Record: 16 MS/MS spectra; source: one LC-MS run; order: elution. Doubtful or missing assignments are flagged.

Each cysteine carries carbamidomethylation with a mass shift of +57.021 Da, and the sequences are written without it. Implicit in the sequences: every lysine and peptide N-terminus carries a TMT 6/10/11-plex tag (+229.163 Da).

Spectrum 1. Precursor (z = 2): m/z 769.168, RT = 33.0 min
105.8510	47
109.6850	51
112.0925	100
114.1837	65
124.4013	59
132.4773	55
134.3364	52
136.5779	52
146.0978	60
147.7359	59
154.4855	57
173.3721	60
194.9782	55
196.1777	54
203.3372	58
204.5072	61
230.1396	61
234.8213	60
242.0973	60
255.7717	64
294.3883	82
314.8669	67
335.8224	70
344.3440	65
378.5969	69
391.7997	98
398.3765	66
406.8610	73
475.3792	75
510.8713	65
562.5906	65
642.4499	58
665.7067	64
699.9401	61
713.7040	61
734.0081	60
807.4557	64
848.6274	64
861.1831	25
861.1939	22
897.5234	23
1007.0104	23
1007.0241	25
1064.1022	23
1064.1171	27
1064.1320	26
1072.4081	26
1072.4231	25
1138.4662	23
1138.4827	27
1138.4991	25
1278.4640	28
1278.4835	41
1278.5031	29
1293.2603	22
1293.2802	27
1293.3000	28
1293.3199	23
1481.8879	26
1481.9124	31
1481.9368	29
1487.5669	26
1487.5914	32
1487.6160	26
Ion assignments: none made
Candidate: not identified
Measured neutral mass: 1536.321 Da

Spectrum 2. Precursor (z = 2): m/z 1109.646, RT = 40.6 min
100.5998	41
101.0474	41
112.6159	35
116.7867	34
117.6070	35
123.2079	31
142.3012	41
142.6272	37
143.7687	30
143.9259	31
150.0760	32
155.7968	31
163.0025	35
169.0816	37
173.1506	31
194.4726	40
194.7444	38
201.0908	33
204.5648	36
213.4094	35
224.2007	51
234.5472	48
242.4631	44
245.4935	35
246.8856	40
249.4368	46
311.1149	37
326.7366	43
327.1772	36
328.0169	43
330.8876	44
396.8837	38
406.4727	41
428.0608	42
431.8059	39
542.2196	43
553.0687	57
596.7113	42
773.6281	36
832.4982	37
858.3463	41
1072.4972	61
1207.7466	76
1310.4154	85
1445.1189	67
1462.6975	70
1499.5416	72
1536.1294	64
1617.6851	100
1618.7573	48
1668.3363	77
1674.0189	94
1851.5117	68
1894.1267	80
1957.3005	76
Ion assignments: none made
Candidate: no confident match
Measured neutral mass: 2217.277 Da

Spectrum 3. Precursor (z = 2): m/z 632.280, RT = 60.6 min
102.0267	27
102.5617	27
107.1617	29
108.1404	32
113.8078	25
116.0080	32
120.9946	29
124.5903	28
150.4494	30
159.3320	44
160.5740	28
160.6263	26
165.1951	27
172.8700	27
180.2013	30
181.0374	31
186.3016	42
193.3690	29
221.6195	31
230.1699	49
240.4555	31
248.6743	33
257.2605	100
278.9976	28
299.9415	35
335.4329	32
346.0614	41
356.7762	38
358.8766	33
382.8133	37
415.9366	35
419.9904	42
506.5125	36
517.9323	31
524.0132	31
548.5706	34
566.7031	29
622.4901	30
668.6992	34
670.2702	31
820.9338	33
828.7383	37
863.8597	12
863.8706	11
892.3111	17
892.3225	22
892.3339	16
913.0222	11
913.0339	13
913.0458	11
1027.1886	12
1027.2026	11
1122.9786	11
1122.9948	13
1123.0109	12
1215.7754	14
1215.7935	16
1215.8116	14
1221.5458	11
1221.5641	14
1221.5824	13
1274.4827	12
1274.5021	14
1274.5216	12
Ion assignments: none made
Candidate: unknown
Measured neutral mass: 1262.545 Da

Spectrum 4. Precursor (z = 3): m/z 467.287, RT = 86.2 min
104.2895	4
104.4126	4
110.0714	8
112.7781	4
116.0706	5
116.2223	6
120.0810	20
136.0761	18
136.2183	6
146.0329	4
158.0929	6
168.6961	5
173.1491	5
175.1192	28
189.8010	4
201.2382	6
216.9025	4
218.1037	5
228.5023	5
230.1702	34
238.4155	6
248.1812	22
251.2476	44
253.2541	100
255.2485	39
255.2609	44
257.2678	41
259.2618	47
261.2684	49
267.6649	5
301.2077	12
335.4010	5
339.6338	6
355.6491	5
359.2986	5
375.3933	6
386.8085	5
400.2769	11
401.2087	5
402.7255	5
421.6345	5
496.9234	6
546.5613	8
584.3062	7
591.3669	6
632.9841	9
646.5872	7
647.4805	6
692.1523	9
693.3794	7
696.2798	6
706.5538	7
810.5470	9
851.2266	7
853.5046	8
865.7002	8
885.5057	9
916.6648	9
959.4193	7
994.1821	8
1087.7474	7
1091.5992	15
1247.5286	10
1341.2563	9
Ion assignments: none made
Candidate: no confident match
Measured neutral mass: 1398.839 Da

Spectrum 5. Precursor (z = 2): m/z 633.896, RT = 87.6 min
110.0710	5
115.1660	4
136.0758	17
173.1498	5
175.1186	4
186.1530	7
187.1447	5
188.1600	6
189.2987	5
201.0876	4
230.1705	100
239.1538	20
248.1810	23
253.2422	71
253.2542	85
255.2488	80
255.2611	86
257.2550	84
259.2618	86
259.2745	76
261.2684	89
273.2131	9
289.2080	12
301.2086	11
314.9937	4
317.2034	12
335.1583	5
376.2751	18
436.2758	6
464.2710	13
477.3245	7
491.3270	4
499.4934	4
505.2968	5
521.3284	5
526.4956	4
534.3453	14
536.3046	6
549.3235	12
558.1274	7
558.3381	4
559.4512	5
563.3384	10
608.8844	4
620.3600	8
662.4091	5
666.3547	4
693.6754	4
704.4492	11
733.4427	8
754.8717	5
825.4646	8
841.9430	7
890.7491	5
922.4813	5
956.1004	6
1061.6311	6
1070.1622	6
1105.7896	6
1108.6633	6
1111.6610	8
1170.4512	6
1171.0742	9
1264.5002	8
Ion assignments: 376.2751 is y1; 477.3245 is y2; 534.3453 is y3; 704.4492 is y5; 317.2034 is b1; 464.2710 is b2; 563.3384 is b3; 620.3600 is b4; 733.4427 is b5; 289.2080 is a1; 436.2758 is a2; 230.1705 is tag ion
Candidate: SFVGIGTK
P(correct): 0.90
Competing matches: none close
Mods: only the fixed ones
Theoretical neutral mass: 1265.7749 Da
Matched intensity: 19%
Source protein: Uncharacterized protein (MGAL_10B092203B, A0A8B6FEC8)
Protein's organism: Mytilus galloprovincialis
Measured neutral mass: 1265.777 Da

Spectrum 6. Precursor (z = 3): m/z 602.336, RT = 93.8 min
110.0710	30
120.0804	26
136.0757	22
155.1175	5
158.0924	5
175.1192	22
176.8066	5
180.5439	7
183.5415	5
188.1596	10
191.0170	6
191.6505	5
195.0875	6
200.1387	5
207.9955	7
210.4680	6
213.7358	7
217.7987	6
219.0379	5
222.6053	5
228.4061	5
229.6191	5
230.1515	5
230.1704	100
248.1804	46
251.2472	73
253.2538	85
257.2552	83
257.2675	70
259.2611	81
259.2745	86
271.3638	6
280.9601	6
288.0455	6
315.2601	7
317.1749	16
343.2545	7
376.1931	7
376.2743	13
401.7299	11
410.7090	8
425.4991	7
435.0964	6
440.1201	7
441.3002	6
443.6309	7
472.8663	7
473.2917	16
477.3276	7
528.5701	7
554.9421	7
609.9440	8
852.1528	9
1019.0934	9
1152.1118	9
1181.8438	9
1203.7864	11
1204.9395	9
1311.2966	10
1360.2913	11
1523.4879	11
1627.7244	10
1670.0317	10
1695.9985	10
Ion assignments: none made
Candidate: unknown
Measured neutral mass: 1803.986 Da

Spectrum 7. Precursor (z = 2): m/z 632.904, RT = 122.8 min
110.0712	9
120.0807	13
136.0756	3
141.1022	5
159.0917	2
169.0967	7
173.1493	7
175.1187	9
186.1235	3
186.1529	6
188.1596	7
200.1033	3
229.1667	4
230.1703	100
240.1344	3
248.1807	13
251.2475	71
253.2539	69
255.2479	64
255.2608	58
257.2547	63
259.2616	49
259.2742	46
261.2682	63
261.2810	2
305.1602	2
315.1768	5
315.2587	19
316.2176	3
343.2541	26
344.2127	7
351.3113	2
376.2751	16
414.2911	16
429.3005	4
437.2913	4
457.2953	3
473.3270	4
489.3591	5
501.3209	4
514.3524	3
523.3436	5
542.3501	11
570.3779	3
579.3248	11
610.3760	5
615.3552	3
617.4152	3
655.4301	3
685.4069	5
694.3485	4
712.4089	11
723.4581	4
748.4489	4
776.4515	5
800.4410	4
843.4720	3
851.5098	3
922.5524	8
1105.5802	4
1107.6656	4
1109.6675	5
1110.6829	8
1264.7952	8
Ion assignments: 376.2751 is y1; 523.3436 is y2; 610.3760 is y3; 723.4581 is y4; 851.5098 is y5; 922.5524 is y6; 343.2541 is b1; 414.2911 is b2; 542.3501 is b3; 655.4301 is b4; 315.2587 is a1; 514.3524 is a3; 1264.7952 is precursor; 120.0807 is immonium F; 230.1703 is tag ion
Candidate: IAQLSFK
P(correct): 0.90
Competing matches: none close
Mods: only the fixed ones
Theoretical neutral mass: 1263.7957 Da
Matched intensity: 26%
Source protein: Double-stranded RNA-specific adenosine deaminase (MGAL_10B073666, A0A8B6FM14)
Protein's organism: Mytilus galloprovincialis
Measured neutral mass: 1263.793 Da

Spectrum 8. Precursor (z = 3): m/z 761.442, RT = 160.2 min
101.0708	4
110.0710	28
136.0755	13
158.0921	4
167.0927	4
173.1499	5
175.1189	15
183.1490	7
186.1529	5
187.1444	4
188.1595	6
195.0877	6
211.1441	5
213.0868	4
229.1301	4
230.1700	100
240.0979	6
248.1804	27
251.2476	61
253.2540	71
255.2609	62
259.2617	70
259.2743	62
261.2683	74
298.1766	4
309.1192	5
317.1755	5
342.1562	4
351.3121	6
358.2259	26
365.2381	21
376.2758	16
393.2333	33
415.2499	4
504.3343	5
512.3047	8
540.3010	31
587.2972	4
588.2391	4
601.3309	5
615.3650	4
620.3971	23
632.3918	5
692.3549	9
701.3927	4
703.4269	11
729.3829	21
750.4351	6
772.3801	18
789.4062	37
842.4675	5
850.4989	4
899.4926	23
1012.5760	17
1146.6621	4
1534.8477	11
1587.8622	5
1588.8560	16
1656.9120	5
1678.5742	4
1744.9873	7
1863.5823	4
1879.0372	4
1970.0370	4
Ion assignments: 376.2758 is y1; 504.3343 is y2; 632.3918 is y3; 703.4269 is y4; 850.4989 is y5; 415.2499 is b2; 601.3309 is b3; 729.3829 is b4; 842.4675 is b5; 899.4926 is b6; 1012.5760 is b7; 615.3650 is y3-NH3; 701.3927 is a4; 101.0708 is immonium Q; 110.0710 is immonium H; 230.1700 is tag ion
Candidate: GQWQLGLIIGHFAQQK
P(correct): 0.90
Competing matches: none close
Mods: only the fixed ones
Theoretical neutral mass: 2281.3101 Da
Matched intensity: 24%
Source protein: Protein odr-4 homolog (MGAL_10B038810, A0A8B6GPU9)
Protein's organism: Mytilus galloprovincialis
Measured neutral mass: 2281.304 Da

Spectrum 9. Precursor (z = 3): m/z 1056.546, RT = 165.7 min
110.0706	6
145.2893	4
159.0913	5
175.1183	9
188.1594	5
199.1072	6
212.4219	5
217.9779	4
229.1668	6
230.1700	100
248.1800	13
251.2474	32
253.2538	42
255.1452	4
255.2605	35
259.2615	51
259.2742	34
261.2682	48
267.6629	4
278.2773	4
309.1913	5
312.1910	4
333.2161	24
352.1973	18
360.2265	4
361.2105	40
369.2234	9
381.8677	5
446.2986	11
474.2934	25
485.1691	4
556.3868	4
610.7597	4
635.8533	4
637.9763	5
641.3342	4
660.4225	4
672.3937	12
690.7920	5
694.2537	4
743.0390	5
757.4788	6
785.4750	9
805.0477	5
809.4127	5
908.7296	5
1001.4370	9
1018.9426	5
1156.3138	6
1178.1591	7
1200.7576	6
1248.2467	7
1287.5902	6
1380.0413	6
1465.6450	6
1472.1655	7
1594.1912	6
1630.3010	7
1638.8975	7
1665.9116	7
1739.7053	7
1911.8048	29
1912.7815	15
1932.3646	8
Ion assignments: 175.1183 is y1; 369.2234 is y3; 641.3342 is y6; 1001.4370 is y9; 361.2105 is b1; 474.2934 is b2; 672.3937 is b4; 785.4750 is b5; 255.1452 is y2-NH3; 352.1973 is y3-NH3; 333.2161 is a1; 446.2986 is a2; 757.4788 is a5; 312.1910 is internal LPT; 159.0913 is immonium W; 230.1700 is tag ion
Candidate: MLPTLLKPGWTFCYACEANSPPR
P(correct): 0.90
Competing matches: none close
Mods: only the fixed ones
Theoretical neutral mass: 3166.6172 Da
Matched intensity: 36%
Source protein: Palmitoyltransferase (MGAL_10B073946, A0A8B6GCR7)
Protein's organism: Mytilus galloprovincialis
Measured neutral mass: 3166.616 Da

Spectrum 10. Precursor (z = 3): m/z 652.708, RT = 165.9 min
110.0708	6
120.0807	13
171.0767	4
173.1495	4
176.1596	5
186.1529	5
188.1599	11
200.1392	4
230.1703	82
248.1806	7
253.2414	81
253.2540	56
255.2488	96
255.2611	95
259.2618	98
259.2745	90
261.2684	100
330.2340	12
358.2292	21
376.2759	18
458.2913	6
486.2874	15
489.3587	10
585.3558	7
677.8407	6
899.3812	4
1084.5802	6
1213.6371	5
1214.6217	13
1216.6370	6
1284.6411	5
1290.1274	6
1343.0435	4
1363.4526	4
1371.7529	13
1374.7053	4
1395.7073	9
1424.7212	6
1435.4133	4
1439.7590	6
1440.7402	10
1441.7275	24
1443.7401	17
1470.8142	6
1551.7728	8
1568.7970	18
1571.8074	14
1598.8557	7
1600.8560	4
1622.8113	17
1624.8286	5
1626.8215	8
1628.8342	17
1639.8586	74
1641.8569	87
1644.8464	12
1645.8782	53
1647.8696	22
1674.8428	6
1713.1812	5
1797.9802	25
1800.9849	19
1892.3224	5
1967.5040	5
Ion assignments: 376.2759 is y1; 489.3587 is y2; 1371.7529 is y8; 1470.8142 is y9; 358.2292 is b1; 486.2874 is b2; 585.3558 is b3; 330.2340 is a1; 458.2913 is a2; 230.1703 is tag ion
Candidate: QQVDYYRERLK
P(correct): 0.50
Competing matches: none close
Measured neutral mass: 1955.102 Da

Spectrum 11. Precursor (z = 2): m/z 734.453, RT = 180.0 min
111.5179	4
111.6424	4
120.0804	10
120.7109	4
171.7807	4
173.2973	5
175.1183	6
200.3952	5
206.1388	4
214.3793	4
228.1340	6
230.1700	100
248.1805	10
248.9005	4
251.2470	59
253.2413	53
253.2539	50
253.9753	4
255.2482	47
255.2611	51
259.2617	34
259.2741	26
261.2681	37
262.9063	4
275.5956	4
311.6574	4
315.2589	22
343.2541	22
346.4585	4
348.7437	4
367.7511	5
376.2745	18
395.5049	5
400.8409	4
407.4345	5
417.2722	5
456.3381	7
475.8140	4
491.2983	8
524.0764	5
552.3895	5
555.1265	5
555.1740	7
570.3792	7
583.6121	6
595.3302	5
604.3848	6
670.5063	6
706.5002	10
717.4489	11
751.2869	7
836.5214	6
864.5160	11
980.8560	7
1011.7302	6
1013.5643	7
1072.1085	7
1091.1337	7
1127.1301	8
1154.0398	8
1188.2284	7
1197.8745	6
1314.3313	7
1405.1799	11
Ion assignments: 376.2745 is y1; 491.2983 is y2; 604.3848 is y3; 343.2541 is b1; 456.3381 is b2; 570.3792 is b3; 717.4489 is b4; 864.5160 is b5; 315.2589 is a1; 836.5214 is a5; 120.0804 is immonium F; 230.1700 is tag ion
Candidate: LLNFFIDK
P(correct): 0.90
Competing matches: none close
Mods: only the fixed ones
Theoretical neutral mass: 1466.8903 Da
Matched intensity: 27%
Source protein: Uncharacterized protein (MGAL_10B022157, A0A8B6EXB9)
Protein's organism: Mytilus galloprovincialis
Measured neutral mass: 1466.891 Da

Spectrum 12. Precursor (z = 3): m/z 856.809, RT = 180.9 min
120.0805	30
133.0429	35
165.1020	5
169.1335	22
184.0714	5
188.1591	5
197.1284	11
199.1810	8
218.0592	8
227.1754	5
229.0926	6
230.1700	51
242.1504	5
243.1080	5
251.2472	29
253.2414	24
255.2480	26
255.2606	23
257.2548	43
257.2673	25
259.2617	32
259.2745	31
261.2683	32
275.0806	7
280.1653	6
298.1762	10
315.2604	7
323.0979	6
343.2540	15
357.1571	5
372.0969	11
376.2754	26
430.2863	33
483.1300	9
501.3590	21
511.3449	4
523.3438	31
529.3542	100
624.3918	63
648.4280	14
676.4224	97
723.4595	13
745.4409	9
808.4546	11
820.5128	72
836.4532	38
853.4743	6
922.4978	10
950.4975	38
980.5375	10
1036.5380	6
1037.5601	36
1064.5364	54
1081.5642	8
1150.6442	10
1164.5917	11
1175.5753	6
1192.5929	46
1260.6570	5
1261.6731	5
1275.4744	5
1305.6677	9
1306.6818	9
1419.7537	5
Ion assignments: 376.2754 is y1; 523.3438 is y2; 624.3918 is y3; 723.4595 is y4; 820.5128 is y5; 980.5375 is y6; 1037.5601 is y7; 1150.6442 is y8; 343.2540 is b1; 430.2863 is b2; 529.3542 is b3; 676.4224 is b4; 836.4532 is b5; 950.4975 is b6; 1064.5364 is b7; 1192.5929 is b8; 511.3449 is b3-H2O; 1175.5753 is b8-NH3; 315.2604 is a1; 501.3590 is a3; 648.4280 is a4; 808.4546 is a5; 922.4978 is a6; 1036.5380 is a7; 169.1335 is internal PV-CO; 197.1284 is internal PV; 199.1810 is internal LI-CO; 218.0592 is internal GC; 227.1754 is internal LI; 229.0926 is internal NN; 242.1504 is internal QL; 243.1080 is internal NQ; 275.0806 is internal CN; 280.1653 is internal PVT-H2O; 298.1762 is internal PVT; 357.1571 is internal CPV; 120.0805 is immonium F; 133.0429 is immonium C(cam); 230.1700 is tag ion
Candidate: LSVFCNNQLILGCPVTFK
P(correct): 0.99
Competing matches: none close
Mods: only the fixed ones
Theoretical neutral mass: 2567.4010 Da
Matched intensity: 72%
Source protein: Filamin (MGAL_10B000650, A0A8B6DL76)
Protein's organism: Mytilus galloprovincialis
Measured neutral mass: 2567.405 Da

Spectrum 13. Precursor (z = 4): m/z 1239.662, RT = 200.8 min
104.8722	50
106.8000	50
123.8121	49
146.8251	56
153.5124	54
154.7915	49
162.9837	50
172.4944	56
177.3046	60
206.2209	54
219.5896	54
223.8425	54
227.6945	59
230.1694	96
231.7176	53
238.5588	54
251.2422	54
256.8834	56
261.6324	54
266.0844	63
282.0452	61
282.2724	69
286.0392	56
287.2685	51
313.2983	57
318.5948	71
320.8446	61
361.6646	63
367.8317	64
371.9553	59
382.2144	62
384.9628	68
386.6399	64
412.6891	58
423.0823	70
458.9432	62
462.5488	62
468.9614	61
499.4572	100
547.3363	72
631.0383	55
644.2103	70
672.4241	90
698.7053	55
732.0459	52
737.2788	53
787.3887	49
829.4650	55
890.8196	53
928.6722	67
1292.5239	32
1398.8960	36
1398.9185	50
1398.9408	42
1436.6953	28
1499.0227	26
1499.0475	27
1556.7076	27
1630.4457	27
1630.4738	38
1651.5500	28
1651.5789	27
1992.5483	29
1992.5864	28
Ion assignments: none made
Candidate: no reliable match
Measured neutral mass: 4954.619 Da

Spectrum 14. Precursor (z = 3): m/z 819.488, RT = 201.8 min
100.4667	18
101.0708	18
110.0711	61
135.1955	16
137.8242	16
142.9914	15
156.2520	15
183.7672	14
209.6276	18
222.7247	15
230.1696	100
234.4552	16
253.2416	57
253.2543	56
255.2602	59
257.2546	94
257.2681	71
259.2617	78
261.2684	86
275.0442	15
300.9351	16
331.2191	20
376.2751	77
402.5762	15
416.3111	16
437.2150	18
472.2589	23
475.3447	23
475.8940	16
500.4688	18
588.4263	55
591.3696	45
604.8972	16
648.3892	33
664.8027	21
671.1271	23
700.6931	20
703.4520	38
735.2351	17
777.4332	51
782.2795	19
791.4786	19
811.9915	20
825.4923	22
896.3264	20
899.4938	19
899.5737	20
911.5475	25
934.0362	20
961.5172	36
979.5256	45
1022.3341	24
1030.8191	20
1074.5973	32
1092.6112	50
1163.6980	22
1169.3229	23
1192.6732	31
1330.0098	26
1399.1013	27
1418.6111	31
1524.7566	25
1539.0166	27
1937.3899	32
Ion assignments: 376.2751 is y1; 475.3447 is y2; 588.4263 is y3; 703.4520 is y4; 911.5475 is y6; 591.3696 is b3; 648.3892 is b4; 777.4332 is b5; 979.5256 is b7; 1092.6112 is b8; 961.5172 is b7-H2O; 1074.5973 is b8-H2O; 437.2150 is internal LAHD; 101.0708 is immonium Q; 110.0711 is immonium H; 230.1696 is tag ion
Candidate: FTLGETTLVQLLAHDLVK
P(correct): 0.98
Competing matches: none close
Mods: only the fixed ones
Theoretical neutral mass: 2455.4456 Da
Matched intensity: 35%
Source protein: DEX1 C-terminal domain-containing protein (MGAL_10B076664, A0A8B6CL33)
Protein's organism: Mytilus galloprovincialis
Measured neutral mass: 2455.442 Da

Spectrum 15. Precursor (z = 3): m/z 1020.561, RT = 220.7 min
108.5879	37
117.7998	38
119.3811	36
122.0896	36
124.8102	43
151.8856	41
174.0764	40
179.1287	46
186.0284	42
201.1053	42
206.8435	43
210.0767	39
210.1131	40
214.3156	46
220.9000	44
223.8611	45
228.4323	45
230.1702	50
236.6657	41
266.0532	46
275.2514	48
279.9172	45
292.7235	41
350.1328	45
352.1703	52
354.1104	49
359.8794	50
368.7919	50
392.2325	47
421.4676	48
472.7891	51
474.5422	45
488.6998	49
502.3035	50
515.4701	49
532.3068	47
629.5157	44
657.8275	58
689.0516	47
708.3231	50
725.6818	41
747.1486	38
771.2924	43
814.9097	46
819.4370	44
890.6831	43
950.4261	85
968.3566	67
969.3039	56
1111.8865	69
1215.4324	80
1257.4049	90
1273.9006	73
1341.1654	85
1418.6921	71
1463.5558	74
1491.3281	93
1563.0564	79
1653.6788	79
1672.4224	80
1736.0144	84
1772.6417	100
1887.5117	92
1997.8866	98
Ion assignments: none made
Candidate: no peptide assigned
Measured neutral mass: 3058.661 Da

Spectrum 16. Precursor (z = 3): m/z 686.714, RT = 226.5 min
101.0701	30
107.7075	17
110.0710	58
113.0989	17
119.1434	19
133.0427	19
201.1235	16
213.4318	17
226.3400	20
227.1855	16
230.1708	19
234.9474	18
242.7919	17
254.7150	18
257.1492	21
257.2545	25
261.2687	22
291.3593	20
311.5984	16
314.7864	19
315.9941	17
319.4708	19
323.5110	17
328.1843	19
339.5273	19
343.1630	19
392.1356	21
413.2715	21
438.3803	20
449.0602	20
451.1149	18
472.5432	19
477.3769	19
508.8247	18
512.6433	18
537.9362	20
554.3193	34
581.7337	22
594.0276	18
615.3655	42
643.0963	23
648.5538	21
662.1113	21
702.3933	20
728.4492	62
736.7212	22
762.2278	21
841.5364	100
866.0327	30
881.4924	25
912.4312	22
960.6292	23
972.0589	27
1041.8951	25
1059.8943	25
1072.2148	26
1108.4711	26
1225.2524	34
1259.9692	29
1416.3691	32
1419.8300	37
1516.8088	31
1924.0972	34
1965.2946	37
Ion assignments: 615.3655 is b4; 728.4492 is b5; 841.5364 is b6; 554.3193 is b8^2; 201.1235 is y2-H2O; 101.0701 is immonium Q; 110.0710 is immonium H; 133.0427 is immonium C(cam); 230.1708 is tag ion
Candidate: SIGQILHEAIFCLQSI
P(correct): 0.60
Competing matches: none close
Measured neutral mass: 2057.120 Da

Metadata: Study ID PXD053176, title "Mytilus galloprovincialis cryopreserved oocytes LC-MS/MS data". Taxonomy: Mytilus galloprovincialis. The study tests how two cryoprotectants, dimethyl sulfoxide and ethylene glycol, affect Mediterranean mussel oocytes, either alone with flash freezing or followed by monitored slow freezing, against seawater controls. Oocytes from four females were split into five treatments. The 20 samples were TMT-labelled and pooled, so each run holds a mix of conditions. Sample details: material: oocytes; multiplexed conditions: seawater control, DMSO 1.5 M, ethylene glycol 1.5 M, each cryoprotectant with flash freezing or monitored slow freezing; fraction: 8. Digestion was done with trypsin. The mass spectrometer was LTQ Orbitrap Elite.